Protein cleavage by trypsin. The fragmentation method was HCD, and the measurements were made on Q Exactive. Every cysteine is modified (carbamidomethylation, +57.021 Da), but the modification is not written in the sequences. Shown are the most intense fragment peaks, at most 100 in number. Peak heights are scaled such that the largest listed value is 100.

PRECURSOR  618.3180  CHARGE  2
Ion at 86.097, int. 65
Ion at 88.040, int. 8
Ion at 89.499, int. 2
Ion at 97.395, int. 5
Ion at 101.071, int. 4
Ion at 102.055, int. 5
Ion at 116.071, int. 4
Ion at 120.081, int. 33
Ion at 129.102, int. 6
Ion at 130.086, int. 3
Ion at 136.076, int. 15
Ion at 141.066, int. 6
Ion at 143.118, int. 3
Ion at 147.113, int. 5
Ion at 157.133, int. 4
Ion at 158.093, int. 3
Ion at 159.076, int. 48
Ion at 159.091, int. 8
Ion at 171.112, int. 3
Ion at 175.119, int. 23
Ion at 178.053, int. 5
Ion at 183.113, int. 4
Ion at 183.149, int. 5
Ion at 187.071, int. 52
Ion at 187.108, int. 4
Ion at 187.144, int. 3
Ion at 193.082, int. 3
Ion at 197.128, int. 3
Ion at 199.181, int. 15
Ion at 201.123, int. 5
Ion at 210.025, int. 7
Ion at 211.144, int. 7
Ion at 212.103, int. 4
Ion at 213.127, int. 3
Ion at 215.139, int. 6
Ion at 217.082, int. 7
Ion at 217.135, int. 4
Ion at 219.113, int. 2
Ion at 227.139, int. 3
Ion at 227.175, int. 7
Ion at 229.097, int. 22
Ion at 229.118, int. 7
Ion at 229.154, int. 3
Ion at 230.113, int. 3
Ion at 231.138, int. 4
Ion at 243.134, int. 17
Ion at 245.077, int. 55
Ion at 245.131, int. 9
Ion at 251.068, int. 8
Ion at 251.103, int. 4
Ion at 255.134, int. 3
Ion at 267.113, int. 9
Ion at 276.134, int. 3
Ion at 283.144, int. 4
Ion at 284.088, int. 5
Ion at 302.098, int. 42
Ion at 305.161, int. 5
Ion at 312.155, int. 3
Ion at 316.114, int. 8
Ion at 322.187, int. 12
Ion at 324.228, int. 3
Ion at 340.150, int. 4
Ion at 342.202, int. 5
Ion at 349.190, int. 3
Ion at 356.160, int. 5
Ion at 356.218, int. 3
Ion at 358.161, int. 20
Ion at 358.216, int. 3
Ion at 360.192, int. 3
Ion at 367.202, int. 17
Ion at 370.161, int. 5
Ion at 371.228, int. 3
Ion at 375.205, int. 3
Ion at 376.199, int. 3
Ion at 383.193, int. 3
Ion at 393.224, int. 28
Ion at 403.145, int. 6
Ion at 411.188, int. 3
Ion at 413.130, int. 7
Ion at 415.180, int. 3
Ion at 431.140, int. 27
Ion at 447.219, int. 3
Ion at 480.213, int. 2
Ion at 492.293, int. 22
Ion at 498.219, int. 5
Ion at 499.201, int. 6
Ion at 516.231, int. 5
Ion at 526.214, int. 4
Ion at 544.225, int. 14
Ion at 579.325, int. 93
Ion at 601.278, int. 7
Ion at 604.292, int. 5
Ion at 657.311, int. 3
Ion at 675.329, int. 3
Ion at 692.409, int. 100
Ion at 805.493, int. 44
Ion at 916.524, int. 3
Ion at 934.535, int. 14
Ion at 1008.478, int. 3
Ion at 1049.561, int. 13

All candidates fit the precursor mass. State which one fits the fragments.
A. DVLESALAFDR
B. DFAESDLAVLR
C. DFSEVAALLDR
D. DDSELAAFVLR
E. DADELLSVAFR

(E)
Per candidate, the matched b and y ions number 1 for A, 1 for B, 1 for C, 1 for D and 14 for E.

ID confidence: 0.99
Labelled peaks: 692.41: y6, 579.33: y5, 86.10: L/I immonium, 245.08: int. DE, 187.07: b2, 159.08: a2, 805.49: y7, 302.10: b3, 120.08: F immonium, 393.22: y3, 431.14: b4, 175.12: y1, 492.29: y4, 358.16: int. DEL, 243.13: int. EL, 199.18: int. LL-CO, 934.54: y8, 544.23: b5, 1049.56: y9, 322.19: y2, 316.11: int. ADE, 88.04: a1, 413.13: b4-H2O, 227.18: int. LL, 217.08: int. DE-CO, 403.15: a4, 215.14: int. EL-CO, 201.12: int. LS, 102.06: E immonium, 516.23: a5, 305.16: y2-NH3, 284.09: b3-H2O, 340.15: int. DEL-H2O, 183.11: int. LS-H2O, 187.11: int. SV, 526.21: b5-H2O, 143.12: int. VA-CO, 171.11: int. VA, 376.20: y3-NH3, 916.52: y8-H2O, 657.31: b6, 371.23: int. LSVA, 158.09: y1-NH3, 356.22: int. ELL, 219.11: int. AF